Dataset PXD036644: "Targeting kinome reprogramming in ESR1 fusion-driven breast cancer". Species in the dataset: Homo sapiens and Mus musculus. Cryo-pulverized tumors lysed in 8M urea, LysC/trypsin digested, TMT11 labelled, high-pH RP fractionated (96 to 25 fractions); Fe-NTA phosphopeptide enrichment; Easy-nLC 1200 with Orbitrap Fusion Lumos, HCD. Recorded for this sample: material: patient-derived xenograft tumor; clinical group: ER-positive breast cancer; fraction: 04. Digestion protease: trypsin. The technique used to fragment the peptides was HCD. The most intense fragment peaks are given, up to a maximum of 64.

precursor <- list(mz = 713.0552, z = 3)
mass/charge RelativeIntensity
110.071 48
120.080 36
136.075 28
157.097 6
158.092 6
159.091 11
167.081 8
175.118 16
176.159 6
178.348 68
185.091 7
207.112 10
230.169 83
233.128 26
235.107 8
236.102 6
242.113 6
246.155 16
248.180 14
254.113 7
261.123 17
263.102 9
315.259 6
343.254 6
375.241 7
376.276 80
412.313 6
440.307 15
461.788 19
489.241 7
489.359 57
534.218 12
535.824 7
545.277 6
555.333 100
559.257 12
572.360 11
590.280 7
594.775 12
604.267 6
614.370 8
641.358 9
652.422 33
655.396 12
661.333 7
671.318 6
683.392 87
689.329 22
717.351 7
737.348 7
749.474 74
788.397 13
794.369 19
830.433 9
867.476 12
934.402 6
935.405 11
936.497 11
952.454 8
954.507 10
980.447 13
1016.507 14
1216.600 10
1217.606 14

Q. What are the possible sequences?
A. [+229.1629]-PLDQPSSFDATPYIK[+229.1629]
Reliability: 99%

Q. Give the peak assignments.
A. 120.080 -> imm F, 136.075 -> imm Y, 157.097 -> internal PS-CO, 167.081 -> internal PS-H2O, 185.091 -> internal PS, 207.112 -> internal SF-CO, 230.169 -> cleaved tag, 233.128 -> internal PY-CO, 235.107 -> internal SF, 261.123 -> internal PY, 263.102 -> internal FD, 375.241 -> y4 2+, 376.276 -> y1, 412.313 -> a2, 440.307 -> b2, 489.359 -> y2, 534.218 -> internal PSSFD, 555.333 -> b3, 652.422 -> y3, 655.396 -> a4, 683.392 -> b4, 749.474 -> y4, 867.476 -> b6, 936.497 -> b7-H2O, 954.507 -> b7, 1216.600 -> b9, 1217.606 -> b9 isotope